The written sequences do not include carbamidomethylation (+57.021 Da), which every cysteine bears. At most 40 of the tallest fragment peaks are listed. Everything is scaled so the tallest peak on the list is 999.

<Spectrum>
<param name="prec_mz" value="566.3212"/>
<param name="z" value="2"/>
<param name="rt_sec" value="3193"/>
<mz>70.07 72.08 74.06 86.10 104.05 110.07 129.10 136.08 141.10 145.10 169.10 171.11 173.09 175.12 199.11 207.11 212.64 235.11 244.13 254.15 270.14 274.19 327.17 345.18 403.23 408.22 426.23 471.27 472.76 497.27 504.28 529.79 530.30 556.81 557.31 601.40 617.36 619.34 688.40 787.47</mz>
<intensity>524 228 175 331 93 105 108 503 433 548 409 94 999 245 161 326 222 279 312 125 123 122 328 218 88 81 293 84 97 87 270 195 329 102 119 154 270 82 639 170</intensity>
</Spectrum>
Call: TAATVAITEVR
Assignment confidence: near certain, 99%
Error: -1.5 ppm
Matched intensity: 56%
Backbone bonds with an ion: 9 of 10
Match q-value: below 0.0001
From protein: 60S ribosomal protein L8 (CNAG_05555, J9VX05)
Species: Cryptococcus neoformans
Neutral mass: 1130.628 Da
Stretches of unproven order: T1-A2
What each peak is:
72.08 → imm(V)
74.06 → a1
86.10 → imm(L/I)
145.10 → a2
171.11 → internal VA
173.09 → b2
175.12 → y1
244.13 → b3
274.19 → y2
327.17 → b4-H2O
345.18 → b4
403.23 → y3
426.23 → b5-H2O
471.27 → y9-H2O++
497.27 → b6-H2O
504.28 → y4
557.31 → precursor-H2O++
617.36 → y5
688.40 → y6
787.47 → y7

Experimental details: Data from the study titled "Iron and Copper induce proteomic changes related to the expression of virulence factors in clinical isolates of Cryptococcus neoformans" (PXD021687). The sample originates from Cryptococcus neoformans VNI. Conditions of this sample: strain: clinical isolate 2807 (VNI); material: cytoplasmic protein extract of yeast cells; medium: minimal medium. Peptides were generated by digestion with trypsin. Mass spectrometer: Q Exactive HF.